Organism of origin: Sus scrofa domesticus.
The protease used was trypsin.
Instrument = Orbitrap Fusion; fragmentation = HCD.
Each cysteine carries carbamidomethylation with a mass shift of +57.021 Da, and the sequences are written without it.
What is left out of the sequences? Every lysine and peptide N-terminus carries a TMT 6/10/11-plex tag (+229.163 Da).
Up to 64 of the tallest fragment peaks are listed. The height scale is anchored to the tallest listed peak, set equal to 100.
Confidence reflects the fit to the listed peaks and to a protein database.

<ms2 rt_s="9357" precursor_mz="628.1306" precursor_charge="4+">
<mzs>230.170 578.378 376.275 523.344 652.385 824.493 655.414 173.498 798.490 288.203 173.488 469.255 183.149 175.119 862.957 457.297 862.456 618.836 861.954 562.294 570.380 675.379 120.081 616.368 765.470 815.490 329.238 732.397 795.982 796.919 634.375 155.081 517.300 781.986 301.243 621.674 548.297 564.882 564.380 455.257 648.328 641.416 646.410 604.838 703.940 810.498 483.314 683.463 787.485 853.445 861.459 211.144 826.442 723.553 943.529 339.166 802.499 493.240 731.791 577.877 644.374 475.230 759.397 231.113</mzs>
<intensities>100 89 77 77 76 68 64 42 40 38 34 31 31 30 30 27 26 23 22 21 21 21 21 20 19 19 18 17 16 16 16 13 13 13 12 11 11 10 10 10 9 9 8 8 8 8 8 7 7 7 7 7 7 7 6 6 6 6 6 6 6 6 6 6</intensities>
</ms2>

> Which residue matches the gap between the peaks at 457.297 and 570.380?
The peaks are 113.083 apart, matching leucine or isoleucine (L/I) with residue mass 113.084.

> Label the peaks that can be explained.
120.081: imm. F
155.081: int(PG)
183.149: int(PI-CO)
211.144: int(PI)
230.170: cleaved tag
301.243: a1
329.238: b1
339.166: int(GPPS)
376.275: y1
457.297: b2
493.240: int(PGPPSG)
523.344: y2
570.380: b3
578.378: b6++
634.375: y3-H2O
646.410: b8-H2O++
652.385: y3
655.414: b8++
683.463: b4
703.940: b9++
765.470: y4
795.982: b11++
798.490: b5
815.490: b12-H2O++
824.493: b12++

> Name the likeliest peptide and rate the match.
VQILDKPGPPSGPIEFK
Chance of being right: 99%

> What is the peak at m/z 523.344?
m/z 523.344 represents y2, namely the last 2 residues (FK), charge 1+.

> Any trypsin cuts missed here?
Zero missed sites.